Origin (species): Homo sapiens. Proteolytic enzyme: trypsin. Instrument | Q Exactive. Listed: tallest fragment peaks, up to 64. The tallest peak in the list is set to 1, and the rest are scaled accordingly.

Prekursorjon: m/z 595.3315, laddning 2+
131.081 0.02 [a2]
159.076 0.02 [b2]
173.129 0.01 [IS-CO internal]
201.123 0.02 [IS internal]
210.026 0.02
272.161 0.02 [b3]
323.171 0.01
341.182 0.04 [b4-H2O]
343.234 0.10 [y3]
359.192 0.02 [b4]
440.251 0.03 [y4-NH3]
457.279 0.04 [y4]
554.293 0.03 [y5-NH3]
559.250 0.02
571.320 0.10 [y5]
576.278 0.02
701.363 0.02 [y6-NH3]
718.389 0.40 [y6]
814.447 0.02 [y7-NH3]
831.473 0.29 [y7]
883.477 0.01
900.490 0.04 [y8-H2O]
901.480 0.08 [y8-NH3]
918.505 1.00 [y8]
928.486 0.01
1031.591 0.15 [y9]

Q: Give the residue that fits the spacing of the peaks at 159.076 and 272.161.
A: The observed gap, 113.085, agrees with the residue mass of leucine or isoleucine (L/I), 113.084.

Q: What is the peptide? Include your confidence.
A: SAISLFNNPVK
Certainty: firm

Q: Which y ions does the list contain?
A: y3, y4, y5, y6, y7, y8 and y9.

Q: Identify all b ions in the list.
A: b2, b3 and b4.

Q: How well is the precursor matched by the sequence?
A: The computed m/z is 595.3324; the error is therefore -1.5 ppm.